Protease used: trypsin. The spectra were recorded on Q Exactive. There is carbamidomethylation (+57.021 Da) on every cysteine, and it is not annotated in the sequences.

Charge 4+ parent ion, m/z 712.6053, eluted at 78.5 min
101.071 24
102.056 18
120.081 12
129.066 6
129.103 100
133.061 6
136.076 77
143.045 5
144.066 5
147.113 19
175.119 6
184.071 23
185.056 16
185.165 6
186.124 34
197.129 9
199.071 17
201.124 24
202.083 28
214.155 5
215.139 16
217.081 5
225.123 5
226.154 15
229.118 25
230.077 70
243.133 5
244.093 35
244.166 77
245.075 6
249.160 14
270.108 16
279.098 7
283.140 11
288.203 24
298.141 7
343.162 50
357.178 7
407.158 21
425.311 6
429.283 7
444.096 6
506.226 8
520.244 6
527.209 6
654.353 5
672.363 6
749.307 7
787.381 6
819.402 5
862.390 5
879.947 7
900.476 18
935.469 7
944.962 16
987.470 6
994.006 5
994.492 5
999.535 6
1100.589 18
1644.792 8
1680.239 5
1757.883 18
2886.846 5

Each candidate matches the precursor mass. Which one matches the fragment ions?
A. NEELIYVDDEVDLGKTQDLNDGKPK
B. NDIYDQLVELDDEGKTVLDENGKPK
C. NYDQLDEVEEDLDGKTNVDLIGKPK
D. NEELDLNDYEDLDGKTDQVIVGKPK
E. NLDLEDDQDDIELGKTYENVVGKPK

(B)

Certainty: 99%
Matched peaks: imm Q at 101.071, imm E at 102.056, y1-H2O at 129.103, imm Y at 136.076, y1 at 147.113, int. GK at 186.124, int. TV at 201.124, a2 at 202.083, int. EL-CO at 215.139, int. DE-CO at 217.081, int. EL-H2O at 225.123, y2-H2O at 226.154, int. DI at 229.118, b2 at 230.077, int. EL at 243.133, int. DQ at 244.093, y2 at 244.166, int. DE at 245.075, int. YD at 279.098, b3 at 343.162, int. DQL at 357.178, int. YDQ at 407.158, y4 at 429.283, b4 at 506.226, y6-H2O at 654.353, y6 at 672.363, b6 at 749.307, y7 at 787.381, b7 at 862.390, y8 at 900.476, y17-NH3^2 at 935.469, y9 at 999.535, y10 at 1100.589, y15 at 1644.792, y16 at 1757.883